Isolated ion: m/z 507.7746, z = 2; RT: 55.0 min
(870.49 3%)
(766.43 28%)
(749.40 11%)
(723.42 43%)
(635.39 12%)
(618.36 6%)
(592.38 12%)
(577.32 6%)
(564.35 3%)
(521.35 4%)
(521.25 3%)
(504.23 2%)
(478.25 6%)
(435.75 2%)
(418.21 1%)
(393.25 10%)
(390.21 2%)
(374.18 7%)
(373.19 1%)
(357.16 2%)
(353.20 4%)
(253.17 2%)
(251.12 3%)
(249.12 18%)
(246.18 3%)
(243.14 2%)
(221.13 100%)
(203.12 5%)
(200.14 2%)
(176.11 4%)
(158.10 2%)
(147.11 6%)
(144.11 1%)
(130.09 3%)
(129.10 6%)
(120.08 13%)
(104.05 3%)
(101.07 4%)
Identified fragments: 147.11 (y1 +K); 246.18 (y2 +V); 393.25 (y3 +F); 564.35 (y4 +K(carb)); 635.39 (y5 +A); 766.43 (y6 +M); 249.12 (b2 +TF); 129.10 (y1-H2O); 130.09 (y1-NH3); 618.36 (y5-NH3); 749.40 (y6-NH3); 221.13 (a2); 243.14 (AK(carb) internal); 374.18 (MAK(carb) internal); 390.21 (AK(carb)F internal); 521.25 (FMAK(carb) internal); 104.05 (imm M); 120.08 (imm F)
Best hit: TFMAK(carb)FVK (0.90)
Chemical formula: C48H75N11O11S
Mass error: -2.1 ppm
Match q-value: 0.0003
Protein match: Titin (Ttn, A2ASS6)
Protein positions: 33065-33072
Species: Mus musculus
Stretches of unproven order: T1-F2

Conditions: The analysed material came from Mus musculus. The study asks how reduced PABPN1 levels cause muscle wasting by comparing proteome and acetylome of mouse muscles expressing shRNA against PABPN1 with control muscles. Acetylated peptides were enriched with anti-acetyl-lysine beads and analysed alongside total proteomes. Recorded for this sample: genotype: PABPN1 knockdown (shRNA); extract: acetyl-lysine peptide enrichment. The peptides result from digestion with trypsin. Data acquired on Q Exactive.